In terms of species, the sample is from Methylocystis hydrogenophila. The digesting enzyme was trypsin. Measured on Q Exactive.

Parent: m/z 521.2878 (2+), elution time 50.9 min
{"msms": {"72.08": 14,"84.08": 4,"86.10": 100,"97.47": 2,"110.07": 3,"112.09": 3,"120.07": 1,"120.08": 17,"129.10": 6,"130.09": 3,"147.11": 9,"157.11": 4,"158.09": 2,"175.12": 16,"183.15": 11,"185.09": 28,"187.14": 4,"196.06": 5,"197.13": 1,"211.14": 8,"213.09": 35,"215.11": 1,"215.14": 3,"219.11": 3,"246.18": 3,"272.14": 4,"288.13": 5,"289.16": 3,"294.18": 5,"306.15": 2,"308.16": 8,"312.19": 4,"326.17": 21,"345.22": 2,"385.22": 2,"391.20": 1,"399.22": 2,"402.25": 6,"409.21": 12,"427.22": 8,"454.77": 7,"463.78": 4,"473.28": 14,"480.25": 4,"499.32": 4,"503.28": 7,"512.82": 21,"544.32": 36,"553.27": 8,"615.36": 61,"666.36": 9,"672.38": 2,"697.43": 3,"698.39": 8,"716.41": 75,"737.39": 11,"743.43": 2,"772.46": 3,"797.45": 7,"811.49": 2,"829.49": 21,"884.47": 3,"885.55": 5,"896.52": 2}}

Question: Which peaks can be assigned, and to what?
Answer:
m/z 175.12: y1 +R
m/z 289.16: y2 +N
m/z 402.25: y3 +L
m/z 473.28: y4 +A
m/z 544.32: y5 +A
m/z 615.36: y6 +A
m/z 716.41: y7 +T
m/z 829.49: y8 +L
m/z 463.78: y9++ +P
m/z 213.09: b2 +DP
m/z 326.17: b3 +L
m/z 427.22: b4 +T
m/z 157.11: y1-H2O
m/z 158.09: y1-NH3
m/z 272.14: y2-NH3
m/z 385.22: y3-NH3
m/z 811.49: y8-H2O
m/z 454.77: y9-H2O++
m/z 308.16: b3-H2O
m/z 409.21: b4-H2O
m/z 480.25: b5-H2O
m/z 185.09: a2
m/z 399.22: a4
m/z 183.15: int(PL-CO)
m/z 187.14: int(LT-CO)
m/z 197.13: int(LT-H2O)
m/z 211.14: int(PL)
m/z 215.14: int(LT)
m/z 294.18: int(PLT-H2O)
m/z 312.19: int(PLT)
m/z 86.10: L/I immonium
m/z 112.09: R-NH3 immonium

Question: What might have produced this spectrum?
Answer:
* DPLTAAALNR (prob. 99%)

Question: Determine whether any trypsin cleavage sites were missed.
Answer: No.

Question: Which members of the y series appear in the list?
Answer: y1, y2, y3, y4, y5, y6, y7, y8 and y9.

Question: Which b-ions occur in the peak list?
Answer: b2, b3 and b4.